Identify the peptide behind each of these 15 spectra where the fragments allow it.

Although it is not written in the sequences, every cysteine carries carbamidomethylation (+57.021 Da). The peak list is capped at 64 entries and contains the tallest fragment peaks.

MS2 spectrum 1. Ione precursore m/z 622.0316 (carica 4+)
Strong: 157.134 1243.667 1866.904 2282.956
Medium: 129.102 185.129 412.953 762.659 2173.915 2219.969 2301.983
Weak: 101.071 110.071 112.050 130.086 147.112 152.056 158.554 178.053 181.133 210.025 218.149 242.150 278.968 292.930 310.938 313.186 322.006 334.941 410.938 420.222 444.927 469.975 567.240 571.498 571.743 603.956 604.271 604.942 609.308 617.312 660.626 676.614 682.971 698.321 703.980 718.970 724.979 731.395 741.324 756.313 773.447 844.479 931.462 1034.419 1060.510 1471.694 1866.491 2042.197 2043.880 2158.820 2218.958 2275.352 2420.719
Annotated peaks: 147.11: y1; 218.15: y2; 420.22: y4; 1471.69: y13; 2043.88: y17; 724.98: y18^3; 604.27: y20^4; 185.13: b2; 313.19: b3; 129.10: y1-H2O; 130.09: y1-NH3; 2282.96: y19-H2O; 157.13: a2; 101.07: immonium Q; 110.07: immonium H
Candidate: ALQECM(ox)QHNFSVFREGDAMAK (prob. 0.90)

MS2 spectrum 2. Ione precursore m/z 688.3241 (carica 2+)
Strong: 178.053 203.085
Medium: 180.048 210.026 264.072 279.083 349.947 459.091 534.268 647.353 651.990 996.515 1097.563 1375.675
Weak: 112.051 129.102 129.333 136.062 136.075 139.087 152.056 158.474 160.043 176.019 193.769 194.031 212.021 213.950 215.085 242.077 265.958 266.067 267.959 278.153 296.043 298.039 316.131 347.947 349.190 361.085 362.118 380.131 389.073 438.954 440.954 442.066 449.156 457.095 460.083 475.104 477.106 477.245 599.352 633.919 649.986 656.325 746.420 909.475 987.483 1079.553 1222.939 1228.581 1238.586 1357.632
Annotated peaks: 278.15: y2; 349.19: y3; 477.25: y4; 534.27: y5; 647.35: y6; 746.42: y7; 909.48: y8; 996.52: y9; 1097.56: y10; 279.08: b2; 380.13: b3; 129.10: y1-H2O; 1079.55: y10-H2O; 215.09: b2-CH4SO; 316.13: b3-CH4SO; 362.12: b3-H2O; 449.16: b4-H2O; 656.33: precursor-CH4SO^2; 136.08: immonium Y
Candidate: M(ox)MTSYVIGQAMK (prob. 0.50); MM(ox)TSYVIGQAMK (prob. 0.45)
Positional isomers that this scan does not fully resolve.

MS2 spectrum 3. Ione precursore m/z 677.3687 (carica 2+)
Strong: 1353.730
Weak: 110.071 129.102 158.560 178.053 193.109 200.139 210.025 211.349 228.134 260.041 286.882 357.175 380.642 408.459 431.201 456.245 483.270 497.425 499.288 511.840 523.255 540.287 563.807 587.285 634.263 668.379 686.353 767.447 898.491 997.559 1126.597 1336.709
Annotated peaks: 483.27: y5; 540.29: y6; 668.38: y7; 767.45: y8; 898.49: y9; 997.56: y10; 499.29: y10^2; 1126.60: y11; 563.81: y11^2; 228.13: b2; 357.18: b3; 456.25: b4; 587.29: b5; 686.35: b6; 523.26: y6-NH3; 200.14: a2; 1353.73: precursor
Candidate: NLEVMVKGPGPGR (prob. 0.99)

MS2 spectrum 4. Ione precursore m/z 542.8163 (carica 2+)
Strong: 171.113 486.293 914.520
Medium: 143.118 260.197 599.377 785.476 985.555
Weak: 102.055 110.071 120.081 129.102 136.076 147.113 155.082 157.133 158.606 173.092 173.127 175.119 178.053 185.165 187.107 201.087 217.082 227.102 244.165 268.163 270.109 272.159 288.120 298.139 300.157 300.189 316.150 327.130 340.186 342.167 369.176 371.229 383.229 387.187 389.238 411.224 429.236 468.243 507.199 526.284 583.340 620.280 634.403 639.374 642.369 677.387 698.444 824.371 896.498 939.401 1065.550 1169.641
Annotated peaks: 147.11: y1; 260.20: y2; 389.24: y3; 486.29: y4; 599.38: y5; 300.19: y5^2; 698.44: y6; 785.48: y7; 914.52: y8; 985.56: y9; 171.11: b2; 300.16: b3; 387.19: b4; 129.10: y1-H2O; 371.23: y3-H2O; 369.18: b4-H2O; 468.24: b5-H2O; 143.12: a2; 272.16: a3; 173.09: internal AE-CO; 187.11: internal SV; 201.09: internal AE; 217.08: internal ES; 227.10: internal PE; 270.11: internal AES-H2O; 288.12: internal AES; 298.14: internal ESV-H2O; 316.15: internal ESV; 340.19: internal IPE; 429.24: internal ESVI; 102.06: immonium E
Candidate: VAESVIPEIK (prob. 0.99)

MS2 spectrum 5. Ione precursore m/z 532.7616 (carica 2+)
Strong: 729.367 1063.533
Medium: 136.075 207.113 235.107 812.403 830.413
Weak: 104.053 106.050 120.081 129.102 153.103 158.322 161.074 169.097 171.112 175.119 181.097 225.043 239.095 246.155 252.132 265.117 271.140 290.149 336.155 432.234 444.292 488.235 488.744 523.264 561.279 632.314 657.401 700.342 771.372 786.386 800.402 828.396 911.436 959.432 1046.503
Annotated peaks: 175.12: y1; 246.16: y2; 432.23: y3; 561.28: y4; 632.31: y5; 729.37: y6; 830.41: y7; 235.11: b2; 336.16: b3; 812.40: y7-H2O; 488.24: y8-H2O^2; 207.11: a2; 169.10: internal PA; 265.12: internal YT; 136.08: immonium Y
Candidate: AYTPAEWAR (prob. 0.99)

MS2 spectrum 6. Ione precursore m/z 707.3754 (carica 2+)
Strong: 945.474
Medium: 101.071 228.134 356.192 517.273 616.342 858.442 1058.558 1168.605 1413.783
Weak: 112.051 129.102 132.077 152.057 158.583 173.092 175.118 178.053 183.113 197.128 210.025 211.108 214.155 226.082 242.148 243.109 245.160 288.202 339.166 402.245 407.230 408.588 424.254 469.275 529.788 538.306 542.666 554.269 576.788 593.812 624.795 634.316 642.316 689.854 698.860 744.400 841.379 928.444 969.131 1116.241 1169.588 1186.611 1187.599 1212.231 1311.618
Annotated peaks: 175.12: y1; 288.20: y2; 402.25: y3; 517.27: y4; 616.34: y5; 744.40: y6; 858.44: y7; 945.47: y8; 1058.56: y9; 529.79: y9^2; 1186.61: y10; 593.81: y10^2; 228.13: b2; 356.19: b3; 469.28: b4; 928.44: y8-NH3; 1168.61: y10-H2O; 1169.59: y10-NH3; 642.32: y11-NH3^2; 211.11: b2-NH3; 339.17: b3-NH3; 698.86: precursor-NH3^2; 214.16: internal QL-CO; 242.15: internal QL; 243.11: internal NQ; 101.07: immonium Q
Candidate: LNQLSNQVDNLR (prob. 0.99)

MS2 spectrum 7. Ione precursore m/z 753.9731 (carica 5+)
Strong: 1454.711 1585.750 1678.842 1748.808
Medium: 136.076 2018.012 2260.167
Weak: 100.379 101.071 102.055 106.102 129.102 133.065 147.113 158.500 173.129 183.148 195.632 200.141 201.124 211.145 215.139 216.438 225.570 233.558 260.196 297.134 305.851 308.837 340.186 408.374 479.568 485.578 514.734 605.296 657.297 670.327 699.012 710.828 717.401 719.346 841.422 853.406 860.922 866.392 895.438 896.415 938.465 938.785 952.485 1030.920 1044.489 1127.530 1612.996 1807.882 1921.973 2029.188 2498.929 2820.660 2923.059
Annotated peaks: 147.11: y1; 260.20: y2; 1678.84: y15; 1807.88: y16; 2018.01: y18; 514.73: b10^2; 1127.53: b11; 1454.71: b14; 485.58: b14^3; 1585.75: b15; 1748.81: b16; 1044.49: b19^2; 129.10: y1-H2O; 895.44: y16-H2O^2; 605.30: b12-NH3^2; 719.35: b14-NH3^2; 866.39: b16-NH3^2; 101.07: a1; 183.15: internal PL-CO; 211.15: internal PL; 340.19: internal PLE; 102.06: immonium E; 136.08: immonium Y
Candidate: QSGGRGQYGHVVIDMYPLEPGSNPKGYEFINDIK (prob. 0.90)

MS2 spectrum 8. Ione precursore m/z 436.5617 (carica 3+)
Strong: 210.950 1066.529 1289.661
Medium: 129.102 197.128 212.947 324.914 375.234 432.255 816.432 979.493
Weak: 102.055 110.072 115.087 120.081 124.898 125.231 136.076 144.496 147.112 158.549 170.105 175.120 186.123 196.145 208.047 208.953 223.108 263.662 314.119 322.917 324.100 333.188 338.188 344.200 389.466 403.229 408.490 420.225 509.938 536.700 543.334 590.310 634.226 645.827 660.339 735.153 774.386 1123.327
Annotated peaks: 175.12: y1; 344.20: y5^2; 816.43: y6; 979.49: y7; 1066.53: y8; 590.31: y9^2; 102.06: immonium E; 136.08: immonium Y
Candidate: QISYEENIRR (prob. 0.99)

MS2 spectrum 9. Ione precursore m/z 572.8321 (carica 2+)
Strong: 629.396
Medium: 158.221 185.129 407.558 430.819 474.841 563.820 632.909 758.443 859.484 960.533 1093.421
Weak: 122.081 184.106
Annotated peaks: 629.40: y6; 758.44: y7; 859.48: y8; 960.53: y9; 185.13: b2; 563.82: precursor-H2O^2
Candidate: IATTEPGTKVK (prob. 0.90)

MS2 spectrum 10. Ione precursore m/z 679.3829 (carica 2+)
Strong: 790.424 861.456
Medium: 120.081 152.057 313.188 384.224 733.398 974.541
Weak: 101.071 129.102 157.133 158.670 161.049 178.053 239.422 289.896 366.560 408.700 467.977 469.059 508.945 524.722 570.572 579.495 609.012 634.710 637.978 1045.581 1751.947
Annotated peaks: 733.40: y6; 790.42: y7; 861.46: y8; 974.54: y9; 1045.58: y10; 313.19: b3; 384.22: b4; 157.13: a2; 101.07: immonium Q; 120.08: immonium F
Candidate: ALQAIAGPFSQVR (prob. 0.90)

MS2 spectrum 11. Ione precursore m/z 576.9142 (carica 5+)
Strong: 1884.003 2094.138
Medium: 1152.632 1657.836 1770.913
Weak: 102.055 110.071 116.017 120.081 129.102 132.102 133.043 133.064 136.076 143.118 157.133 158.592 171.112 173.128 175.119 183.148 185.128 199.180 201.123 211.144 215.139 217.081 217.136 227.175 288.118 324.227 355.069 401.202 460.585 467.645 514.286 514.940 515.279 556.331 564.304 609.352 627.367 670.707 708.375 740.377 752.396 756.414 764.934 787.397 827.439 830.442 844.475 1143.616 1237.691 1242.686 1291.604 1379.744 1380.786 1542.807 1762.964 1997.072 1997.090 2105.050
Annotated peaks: 175.12: y1; 844.48: y7; 1143.62: y10; 1242.69: y11; 1379.74: y12; 460.59: y12^3; 1542.81: y13; 514.94: y13^3; 1657.84: y14; 1770.91: y15; 1884.00: y16; 1997.09: y17; 2094.14: y18; 227.18: b2; 556.33: b5; 627.37: b6; 787.40: b7; 827.44: y7-NH3; 609.35: b6-H2O; 199.18: a2; 143.12: internal VA-CO; 157.13: internal AL-CO; 171.11: internal VA; 173.13: internal LS-CO; 183.15: internal PL-CO; 185.13: internal AL; 201.12: internal LS; 211.14: internal PL; 217.08: internal SE; 288.12: internal SEA; 324.23: internal PLI; 401.20: internal LSEA; 102.06: immonium E; 110.07: immonium H; 133.04: immonium C(cam); 136.08: immonium Y; 515.28: y13^3 13C
Candidate: LLLSEACPLILDYHVALDNAREKAR (prob. 0.99)

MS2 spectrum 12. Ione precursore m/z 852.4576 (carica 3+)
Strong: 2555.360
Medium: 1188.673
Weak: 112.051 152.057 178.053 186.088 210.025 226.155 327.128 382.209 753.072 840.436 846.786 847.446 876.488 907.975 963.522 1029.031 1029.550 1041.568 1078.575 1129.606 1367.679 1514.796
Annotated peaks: 876.49: y8; 963.52: y9; 1188.67: y11; 1514.80: y14; 907.98: y17^2; 1029.03: y19^2; 1078.58: y20^2; 753.07: y21^3; 186.09: b2; 1041.57: b10; 1367.68: b13; 840.44: b16^2; 382.21: b4-H2O; 846.79: precursor-NH3^3; 2555.36: precursor; 226.16: internal PK; 327.13: internal PND
Candidate: ANITVNKNSVPNDPKSPFVTSGIR (prob. 0.90)

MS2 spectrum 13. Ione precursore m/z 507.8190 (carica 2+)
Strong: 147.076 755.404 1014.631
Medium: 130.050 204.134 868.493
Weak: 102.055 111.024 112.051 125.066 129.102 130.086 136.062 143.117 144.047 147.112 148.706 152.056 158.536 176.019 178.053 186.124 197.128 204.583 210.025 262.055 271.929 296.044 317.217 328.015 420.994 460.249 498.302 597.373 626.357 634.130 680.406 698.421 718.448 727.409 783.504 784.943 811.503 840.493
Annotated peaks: 147.11: y1; 204.13: y2; 317.22: y3; 498.30: b4; 597.37: b5; 698.42: b6; 811.50: b7; 129.10: y1-H2O; 130.09: y1-NH3; 186.12: y2-H2O; 680.41: b6-H2O; 783.50: a7; 1014.63: precursor
Candidate: RDLIVTIGK (prob. 0.90)

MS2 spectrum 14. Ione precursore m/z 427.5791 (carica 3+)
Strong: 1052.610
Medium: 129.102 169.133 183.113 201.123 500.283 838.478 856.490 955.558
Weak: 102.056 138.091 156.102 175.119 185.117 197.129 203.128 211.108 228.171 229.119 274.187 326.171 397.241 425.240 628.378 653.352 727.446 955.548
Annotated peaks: 175.12: y1; 274.19: y2; 500.28: y4; 628.38: y5; 727.45: y6; 856.49: y7; 955.56: y8; 1052.61: y9; 229.12: b2; 326.17: b3; 425.24: b4; 653.35: b6; 838.48: y7-H2O; 211.11: b2-H2O; 102.06: a1; 201.12: a2; 169.13: internal VP-CO; 197.13: internal VP; 228.17: internal VK
Candidate: EVPVEVKPEVR (prob. 0.99)

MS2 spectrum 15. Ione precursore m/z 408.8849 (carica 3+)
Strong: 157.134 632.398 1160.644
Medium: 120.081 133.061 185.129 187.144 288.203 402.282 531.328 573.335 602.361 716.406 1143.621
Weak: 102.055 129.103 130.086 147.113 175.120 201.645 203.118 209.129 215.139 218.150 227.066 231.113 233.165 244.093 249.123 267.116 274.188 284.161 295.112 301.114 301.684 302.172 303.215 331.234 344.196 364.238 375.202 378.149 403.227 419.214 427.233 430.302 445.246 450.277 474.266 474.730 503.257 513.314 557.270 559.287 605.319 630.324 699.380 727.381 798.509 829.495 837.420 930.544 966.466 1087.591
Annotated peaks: 147.11: y1; 303.22: y2; 402.28: y3; 201.65: y3^2; 531.33: y4; 602.36: y5; 301.68: y5^2; 716.41: y6; 829.50: y7; 930.54: y8; 295.11: b2; 129.10: y1-H2O; 130.09: y1-NH3; 513.31: y4-H2O; 699.38: y6-NH3; 231.11: b2-CH4SO; 378.15: b3-H2O; 445.25: b4-CH4SO; 559.29: b5-CH4SO; 630.32: b6-CH4SO; 267.12: a2; 102.06: immonium E; 120.08: immonium F
Candidate: M(ox)FTINAEVRK (prob. 0.99)

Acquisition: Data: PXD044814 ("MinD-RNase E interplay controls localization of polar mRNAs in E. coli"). The sample material stems from Escherichia coli. Protease used: trypsin. Analysis was carried out on Q Exactive Plus. Fragments with a clear isotope pattern were recalculated as singly charged ions.